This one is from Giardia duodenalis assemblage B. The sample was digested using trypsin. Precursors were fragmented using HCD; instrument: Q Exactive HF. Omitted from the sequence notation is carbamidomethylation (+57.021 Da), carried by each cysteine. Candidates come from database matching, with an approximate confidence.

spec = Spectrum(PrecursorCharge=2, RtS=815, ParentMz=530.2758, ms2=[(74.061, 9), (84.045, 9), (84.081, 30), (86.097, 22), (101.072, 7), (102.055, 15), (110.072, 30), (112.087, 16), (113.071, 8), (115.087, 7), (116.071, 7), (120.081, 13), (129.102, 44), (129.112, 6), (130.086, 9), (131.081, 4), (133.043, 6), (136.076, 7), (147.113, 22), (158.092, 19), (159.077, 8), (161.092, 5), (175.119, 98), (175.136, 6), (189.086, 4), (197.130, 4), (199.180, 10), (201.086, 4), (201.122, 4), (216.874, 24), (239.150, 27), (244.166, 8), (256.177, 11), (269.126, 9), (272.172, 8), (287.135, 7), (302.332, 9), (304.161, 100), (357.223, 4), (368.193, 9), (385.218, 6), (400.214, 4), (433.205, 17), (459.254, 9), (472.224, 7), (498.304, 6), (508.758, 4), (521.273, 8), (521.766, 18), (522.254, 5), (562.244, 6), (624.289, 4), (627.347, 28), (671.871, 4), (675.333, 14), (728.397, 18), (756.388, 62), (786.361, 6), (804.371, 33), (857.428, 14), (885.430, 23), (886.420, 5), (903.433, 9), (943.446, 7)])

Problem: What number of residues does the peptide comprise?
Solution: Its length is 8 residues.

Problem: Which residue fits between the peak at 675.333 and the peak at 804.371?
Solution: That is a gap of 129.038, so it matches glutamate (E) (residue mass 129.043).

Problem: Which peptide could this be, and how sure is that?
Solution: {"VRELEEER": 0.99}

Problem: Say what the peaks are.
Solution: y1 175.119; y2 304.161; y3 433.205; y4 562.244; y5 675.333; y6 804.371; b2 256.177; b3 385.218; b4 498.304; b5 627.347; b6 756.388; b7 885.430; y1-NH3 158.092; y2-NH3 287.135; y6-H2O 786.361; y7-NH3 943.446; y7-NH3++ 472.224; b2-NH3 239.150; b3-NH3 368.193; a3 357.223; a6 728.397; p-H2O++ 521.273; p-NH3++ 521.766; E-H2O immonium 84.045; L/I immonium 86.097; E immonium 102.055; R-NH3 immonium 112.087; R immonium 129.112

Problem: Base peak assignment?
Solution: Assignment for m/z 304.161: y2, i.e. the last 2 residues (ER), charge 1+.

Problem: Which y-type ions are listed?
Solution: y1, y2, y3, y4, y5 and y6.

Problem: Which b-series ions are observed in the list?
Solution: b2, b3, b4, b5, b6 and b7.